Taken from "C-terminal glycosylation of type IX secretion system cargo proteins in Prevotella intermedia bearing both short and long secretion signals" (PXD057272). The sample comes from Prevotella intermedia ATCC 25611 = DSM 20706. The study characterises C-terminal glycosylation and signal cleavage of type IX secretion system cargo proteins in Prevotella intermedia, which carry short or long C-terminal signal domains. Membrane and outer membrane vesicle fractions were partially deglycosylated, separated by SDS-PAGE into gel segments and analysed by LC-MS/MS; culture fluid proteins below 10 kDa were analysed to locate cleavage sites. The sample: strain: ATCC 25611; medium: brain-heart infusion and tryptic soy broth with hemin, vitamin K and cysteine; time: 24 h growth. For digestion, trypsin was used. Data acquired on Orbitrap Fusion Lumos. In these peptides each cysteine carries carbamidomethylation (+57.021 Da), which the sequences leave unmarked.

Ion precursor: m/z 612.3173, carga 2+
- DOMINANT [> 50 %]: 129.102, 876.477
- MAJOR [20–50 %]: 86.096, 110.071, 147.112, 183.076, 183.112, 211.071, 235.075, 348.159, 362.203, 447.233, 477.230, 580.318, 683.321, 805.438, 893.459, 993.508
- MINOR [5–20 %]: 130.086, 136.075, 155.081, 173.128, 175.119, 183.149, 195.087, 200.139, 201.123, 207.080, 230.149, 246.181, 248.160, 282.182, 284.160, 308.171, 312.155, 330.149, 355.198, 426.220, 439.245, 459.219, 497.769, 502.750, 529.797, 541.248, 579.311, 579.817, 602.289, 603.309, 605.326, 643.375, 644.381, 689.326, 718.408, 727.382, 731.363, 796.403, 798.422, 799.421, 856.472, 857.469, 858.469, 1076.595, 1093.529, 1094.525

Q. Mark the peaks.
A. 147.11 [y(1) +K], 248.16 [y(2) +T], 362.20 [y(3) +N], 477.23 [y(4) +D], 605.33 [y(5) +K], 718.41 [y(6) +L], 805.44 [y(7) +S], 876.48 [y(8) +A], 1076.60 [y(10) +SI], 235.08 [b(2) +M[Oxidation]S], 348.16 [b(3) +I], 129.10 [y(1)-H2O], 130.09 [y(1)-NH3], 230.15 [y(2)-H2O], 459.22 [y(4)-H2O], 858.47 [y(8)-H2O], 529.80 [y(10)-H2O^2], 284.16 [b(3)-CH4SO], 330.15 [b(3)-H2O], 355.20 [b(4)-CH4SO], 207.08 [a(2)], 580.32 [p-CH4SO^2], 603.31 [p-H2O^2], 86.10 [imm(L/I)]

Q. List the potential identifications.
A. M[Oxidation]SIASLKDNTK [confident, 99%]

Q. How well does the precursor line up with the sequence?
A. The m/z should be 612.3186 in theory, so the error is -2.2 ppm.

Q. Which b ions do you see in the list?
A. b2 and b3.

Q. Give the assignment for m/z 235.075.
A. Identity of m/z 235.075: b(2) - the first 2 residues (MS), charge 1+.